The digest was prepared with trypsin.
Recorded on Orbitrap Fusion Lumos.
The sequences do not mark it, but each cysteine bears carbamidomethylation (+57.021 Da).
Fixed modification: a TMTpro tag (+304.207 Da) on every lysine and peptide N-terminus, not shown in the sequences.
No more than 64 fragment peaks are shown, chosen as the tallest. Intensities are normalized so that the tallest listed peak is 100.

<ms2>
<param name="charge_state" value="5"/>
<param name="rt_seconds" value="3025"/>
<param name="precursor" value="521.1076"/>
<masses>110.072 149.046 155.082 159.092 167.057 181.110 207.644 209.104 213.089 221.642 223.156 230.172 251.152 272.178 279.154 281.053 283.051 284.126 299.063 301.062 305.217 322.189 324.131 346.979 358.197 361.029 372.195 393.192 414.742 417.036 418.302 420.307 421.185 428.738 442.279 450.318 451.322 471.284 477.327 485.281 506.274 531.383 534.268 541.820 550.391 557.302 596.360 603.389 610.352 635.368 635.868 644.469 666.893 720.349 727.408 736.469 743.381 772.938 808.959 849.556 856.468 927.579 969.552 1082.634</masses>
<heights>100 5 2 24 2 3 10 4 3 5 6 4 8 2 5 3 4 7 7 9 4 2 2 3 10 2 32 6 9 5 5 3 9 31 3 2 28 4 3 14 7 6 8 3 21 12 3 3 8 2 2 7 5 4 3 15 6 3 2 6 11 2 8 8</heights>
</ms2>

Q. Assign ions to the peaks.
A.
110.07	immonium H
159.09	immonium W
181.11	internal AH-CO
209.10	internal AH
213.09	internal PD
221.64	b1++
223.16	internal LH-CO
251.15	internal LH
279.15	b2++
284.13	internal PDA
305.22	cleaved tag
322.19	internal AHL
324.13	internal DAH
372.20	b3++
421.19	internal PDAH
428.74	b4++
442.28	b1+
451.32	y1+
485.28	b5++
534.27	internal PDAHL
541.82	b6++
550.39	y2+
557.30	b2+
610.35	b7++
635.37	y8++
635.87	y8++ isotope
666.89	b8++
720.35	internal PDAHLW
736.47	y3+
743.38	b3+
772.94	b10++
849.56	y4+
856.47	b4+
969.55	b5+
1082.63	b6+

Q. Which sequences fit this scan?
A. HDWLILHIPDAHLWVK (prob. 99%)

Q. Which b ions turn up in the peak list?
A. b1, b2, b3, b4, b5, b6, b7, b8 and b10.